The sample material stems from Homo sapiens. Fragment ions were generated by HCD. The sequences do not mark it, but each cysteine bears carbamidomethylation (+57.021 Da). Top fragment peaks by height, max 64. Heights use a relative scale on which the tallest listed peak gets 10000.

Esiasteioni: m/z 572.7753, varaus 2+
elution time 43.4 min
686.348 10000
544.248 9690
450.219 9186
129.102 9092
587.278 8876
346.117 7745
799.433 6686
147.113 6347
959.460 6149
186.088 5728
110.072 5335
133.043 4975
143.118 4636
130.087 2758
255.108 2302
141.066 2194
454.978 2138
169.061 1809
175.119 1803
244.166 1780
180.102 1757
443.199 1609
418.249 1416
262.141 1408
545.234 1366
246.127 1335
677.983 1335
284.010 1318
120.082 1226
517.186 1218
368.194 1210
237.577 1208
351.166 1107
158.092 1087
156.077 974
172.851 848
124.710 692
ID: ANCIVHSTDK - confident, 99%
Mods: only the fixed ones | Elemental formula: C46H77N15O17S | Mass error: +1.6 ppm | Bonds covered: 7 of 9 | Protein match: Serine/threonine-protein phosphatase 6 regulatory subunit 3 (PPP6R3, Q5H9R7) | Protein's organism: Homo sapiens
Explained peaks: 110.072: Imm-H; 129.102: y1-H2O; 130.087: y1-NH3; 133.043: Imm-C(cam); 147.113: y1; 158.092: a2; 169.061: b2-NH3; 186.088: b2; 262.141: y2; 346.117: b3; 450.219: y4; 587.278: y5; 686.348: y6; 799.433: y7; 959.460: y8